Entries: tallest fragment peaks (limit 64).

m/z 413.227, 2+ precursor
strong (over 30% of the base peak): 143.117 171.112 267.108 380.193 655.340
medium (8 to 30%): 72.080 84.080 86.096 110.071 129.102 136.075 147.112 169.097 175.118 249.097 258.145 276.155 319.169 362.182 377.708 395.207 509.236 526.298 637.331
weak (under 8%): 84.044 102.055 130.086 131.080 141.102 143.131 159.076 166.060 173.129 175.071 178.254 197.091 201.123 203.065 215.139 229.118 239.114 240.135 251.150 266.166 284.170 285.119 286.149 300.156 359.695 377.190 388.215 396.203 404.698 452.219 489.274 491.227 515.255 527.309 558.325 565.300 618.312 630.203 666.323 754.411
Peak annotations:
  147.112 y1+ +K
  276.155 y2+ +E
  526.298 y4+ +IH
  655.340 y5+ +E
  754.411 y6+ +V
  377.708 y6++
  171.112 b2+ +AV
  300.156 b3+ +E
  129.102 y1-H2O+
  130.086 y1-NH3+
  258.145 y2-H2O+
  395.207 y3-H2O+
  637.331 y5-H2O+
  319.169 y5-H2O++
  143.117 a2+
  201.123 VE-CO internal
  229.118 VE internal
  239.114 HE-CO internal
  249.097 HE-H2O internal
  251.150 IH internal
  267.108 HE internal
  362.182 EIH-H2O internal
  380.193 EIH internal
  509.236 EIHE internal
  72.080 Imm-V
  84.044 Imm-E-H2O
  84.080 Imm-K-NH3
  86.096 Imm-L/I
  102.055 Imm-E
  110.071 Imm-H
Peptide call: AVEIHEK
Confidence: 95%
Close rivals: none
Monoisotopic mass: 824.4392 Da | Intensity explained: 78% | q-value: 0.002 | Neutral mass: 824.439 Da

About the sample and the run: The digesting enzyme was trypsin. The fragments were produced by HCD.